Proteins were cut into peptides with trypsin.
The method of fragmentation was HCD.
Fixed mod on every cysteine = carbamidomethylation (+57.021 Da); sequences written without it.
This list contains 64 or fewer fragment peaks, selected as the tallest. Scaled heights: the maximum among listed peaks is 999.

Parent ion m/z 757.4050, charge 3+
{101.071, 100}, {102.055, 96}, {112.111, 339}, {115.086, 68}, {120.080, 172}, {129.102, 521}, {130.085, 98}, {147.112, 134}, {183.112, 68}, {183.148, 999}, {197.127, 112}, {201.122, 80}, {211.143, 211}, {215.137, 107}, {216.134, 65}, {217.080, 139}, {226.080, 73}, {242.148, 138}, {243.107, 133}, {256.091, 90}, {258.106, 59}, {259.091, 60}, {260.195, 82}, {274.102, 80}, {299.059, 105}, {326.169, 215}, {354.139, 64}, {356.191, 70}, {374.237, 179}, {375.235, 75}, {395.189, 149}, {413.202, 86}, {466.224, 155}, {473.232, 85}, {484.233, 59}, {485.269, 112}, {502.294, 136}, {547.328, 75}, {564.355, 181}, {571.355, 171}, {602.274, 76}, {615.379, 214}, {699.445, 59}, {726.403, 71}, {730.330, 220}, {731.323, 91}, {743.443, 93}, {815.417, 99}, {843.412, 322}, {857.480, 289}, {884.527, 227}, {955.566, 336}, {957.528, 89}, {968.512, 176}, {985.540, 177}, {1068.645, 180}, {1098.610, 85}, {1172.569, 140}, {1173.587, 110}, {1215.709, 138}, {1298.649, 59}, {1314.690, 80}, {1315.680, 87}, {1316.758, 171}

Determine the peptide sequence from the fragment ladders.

The precursor sits at m/z 757.4050 with charge 3+, so the neutral mass is 2269.193 Da.

Take water plus a proton (19.018) as the start and read the y series from the C-terminus:
y1 147.112: +128.094 = K
y2 260.195: +113.083 = L/I
y3 374.237: +114.042 = N
y4 502.294: +128.057 = Q
y5 615.379: +113.085 = L/I
y6 743.443: +128.064 = Q
y7 857.480: +114.037 = N
y8 985.540: +128.060 = Q
y9 1098.610: +113.070 = L/I
y11 1314.690: +216.080 = a gap consistent with D + T, or E + S
From the last y ion to the intact peptide (MH+): 955.51 = a gap, not read here

Stepping through the b ions from the N-terminus, beginning from a proton (1.007):
b2 216.134: +215.127 = a gap consistent with K + S
b(n) 473.232: +257.098 = a gap consistent with A + W, or C(+57.02) + P, or E + Q
b(n) 602.274: +129.042 = E
b(n) 730.330: +128.056 = Q
b(n) 843.412: +113.082 = L/I
b(n) 1172.569: +329.157 = a gap, not read here

Across the two ladders, b 843.412 to the complement of y 1314.690: 113.11 = L/I

Reading, N- to C-terminus: <gap 215.127><gap 257.098>EQLL<gap 216.080>LQNQLQNLK (unresolved stretches are given as masses). Leu and Ile weigh the same, so both are written L.

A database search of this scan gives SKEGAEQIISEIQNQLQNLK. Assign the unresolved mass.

215.127 Da is SK, whose residues add up to 215.127.
257.098 Da is EGA, whose residues add up to 257.101.
216.080 Da is SE, whose residues add up to 216.075.
Peptide mass: 2269.191 Da (calculated).

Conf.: 0.99
Ions assigned: 101.071 (Imm-Q), 102.055 (Imm-E), 129.102 (y1-H2O), 130.085 (y1-NH3), 147.112 (y1), 216.134 (b2), 258.106 (internal EGA), 260.195 (y2), 356.191 (internal IQN), 374.237 (y3), 413.202 (b8-H2O^2), 473.232 (b5), 485.269 (y4-NH3), 502.294 (y4), 602.274 (b6), 615.379 (y5), 726.403 (y6-NH3), 730.330 (b7), 743.443 (y6), 815.417 (a8), 843.412 (b8), 857.480 (y7), 968.512 (y8-NH3), 985.540 (y8), 1098.610 (y9), 1172.569 (b11), 1314.690 (y11)